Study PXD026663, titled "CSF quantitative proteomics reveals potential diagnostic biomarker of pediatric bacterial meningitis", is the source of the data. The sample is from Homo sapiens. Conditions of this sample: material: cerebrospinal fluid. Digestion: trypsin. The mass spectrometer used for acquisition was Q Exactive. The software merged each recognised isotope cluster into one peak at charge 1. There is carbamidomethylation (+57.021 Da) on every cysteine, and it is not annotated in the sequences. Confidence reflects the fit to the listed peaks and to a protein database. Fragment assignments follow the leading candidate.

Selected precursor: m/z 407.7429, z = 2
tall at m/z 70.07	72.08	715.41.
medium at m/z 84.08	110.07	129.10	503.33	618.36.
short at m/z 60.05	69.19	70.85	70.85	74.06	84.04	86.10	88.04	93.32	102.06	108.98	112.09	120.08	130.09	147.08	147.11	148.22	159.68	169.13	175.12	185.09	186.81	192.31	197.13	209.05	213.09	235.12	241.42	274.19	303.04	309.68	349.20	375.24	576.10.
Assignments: 715.41 (y6) | 72.08 (imm V) | 70.07 (imm P) | 84.08 (imm K-NH3) | 503.33 (y4) | 618.36 (y5) | 349.20 (y6-H2O++) | 169.13 (a2) | 213.09 (internal-PD) | 175.12 (y1) | 185.09 (internal-PD-CO) | 375.24 (y3) | 197.13 (b2) | 74.06 (imm T) | 309.68 (y5++) | 88.04 (imm D) | 274.19 (y2) | 112.09 (imm R-NH3)
Top candidate: VPDKTVR, 0.99
Modified residues: none | Mass error: +0.5 ppm | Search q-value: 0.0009 | From protein: Serotransferrin (TF, P02787) | Organism: Homo sapiens | Neutral mass: 813.471 Da